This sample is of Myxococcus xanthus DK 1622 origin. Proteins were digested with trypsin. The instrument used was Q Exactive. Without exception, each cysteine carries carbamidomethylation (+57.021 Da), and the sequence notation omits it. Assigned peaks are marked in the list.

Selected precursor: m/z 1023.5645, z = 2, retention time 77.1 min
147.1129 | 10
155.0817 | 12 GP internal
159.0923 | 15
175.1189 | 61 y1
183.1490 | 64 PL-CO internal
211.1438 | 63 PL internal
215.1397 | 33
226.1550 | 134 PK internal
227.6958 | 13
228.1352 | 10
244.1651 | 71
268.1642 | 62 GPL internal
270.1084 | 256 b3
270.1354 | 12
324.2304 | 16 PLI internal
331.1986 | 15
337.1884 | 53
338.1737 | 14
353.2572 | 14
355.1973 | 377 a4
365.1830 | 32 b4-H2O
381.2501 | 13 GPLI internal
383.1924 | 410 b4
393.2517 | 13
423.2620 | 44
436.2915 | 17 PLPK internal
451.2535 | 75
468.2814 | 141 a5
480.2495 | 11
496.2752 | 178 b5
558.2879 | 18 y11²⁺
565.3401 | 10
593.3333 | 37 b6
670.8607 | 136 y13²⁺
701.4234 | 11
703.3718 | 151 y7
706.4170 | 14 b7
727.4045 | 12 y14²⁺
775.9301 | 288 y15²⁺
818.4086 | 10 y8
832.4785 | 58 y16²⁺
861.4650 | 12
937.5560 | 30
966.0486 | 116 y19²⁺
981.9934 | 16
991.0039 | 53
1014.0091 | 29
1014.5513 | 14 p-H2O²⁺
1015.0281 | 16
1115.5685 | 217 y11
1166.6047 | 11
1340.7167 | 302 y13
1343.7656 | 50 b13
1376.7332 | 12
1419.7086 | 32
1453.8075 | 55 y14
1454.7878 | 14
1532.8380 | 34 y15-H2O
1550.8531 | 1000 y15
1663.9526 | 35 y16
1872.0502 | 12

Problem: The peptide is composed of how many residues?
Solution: Residue count: 20.

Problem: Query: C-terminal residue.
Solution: R (arginine).

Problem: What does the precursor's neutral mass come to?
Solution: Subtract 1.00728 from the m/z and multiply the result by 2: 2045.114 Da.

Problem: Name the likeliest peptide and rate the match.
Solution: DGPLIPLPKPSIDTGAGLER, firm, 99%

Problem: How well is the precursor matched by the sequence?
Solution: The deviation from the calculated m/z of 1023.5651 is -0.6 ppm.